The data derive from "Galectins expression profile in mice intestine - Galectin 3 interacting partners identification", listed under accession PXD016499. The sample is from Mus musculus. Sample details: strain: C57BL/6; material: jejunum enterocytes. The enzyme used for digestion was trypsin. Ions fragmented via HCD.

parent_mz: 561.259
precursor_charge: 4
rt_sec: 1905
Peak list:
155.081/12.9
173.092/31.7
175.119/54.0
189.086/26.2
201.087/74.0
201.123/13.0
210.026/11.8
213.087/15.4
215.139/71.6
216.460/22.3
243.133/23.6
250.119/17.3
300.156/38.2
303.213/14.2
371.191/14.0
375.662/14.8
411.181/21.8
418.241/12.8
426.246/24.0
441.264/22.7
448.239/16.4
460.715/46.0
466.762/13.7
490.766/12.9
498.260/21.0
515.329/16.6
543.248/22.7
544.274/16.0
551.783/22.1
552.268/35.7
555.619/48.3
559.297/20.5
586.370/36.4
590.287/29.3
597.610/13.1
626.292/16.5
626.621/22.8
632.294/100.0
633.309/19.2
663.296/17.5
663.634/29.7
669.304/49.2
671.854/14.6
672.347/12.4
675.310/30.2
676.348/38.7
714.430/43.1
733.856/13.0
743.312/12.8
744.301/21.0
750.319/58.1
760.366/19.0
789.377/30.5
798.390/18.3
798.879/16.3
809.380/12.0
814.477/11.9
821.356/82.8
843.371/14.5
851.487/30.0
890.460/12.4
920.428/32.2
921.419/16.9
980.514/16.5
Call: [Carbamidomethyl]-LESEMEDAYHEHQANLLR
Conf.: 0.20
Also possible: LE[Carbamidomethyl]SEMEDAYHEHQANLLR (prob. 0.20); LESEM[Carbamidomethyl]EDAYHEHQANLLR (prob. 0.15); LESE[Carbamidomethyl]MEDAYHEHQANLLR (prob. 0.10)
Localization is not certain.
Fragment ions (top candidate): [(175.12, "y1"), (300.16, "b2"), (426.25, "y7²⁺"), (490.77, "y8²⁺"), (515.33, "y4"), (559.30, "y9²⁺"), (586.37, "y5"), (676.35, "y11²⁺"), (714.43, "y6"), (733.86, "y12²⁺"), (789.38, "y13-H2O²⁺"), (798.39, "y13²⁺"), (851.49, "y7"), (980.51, "y8")]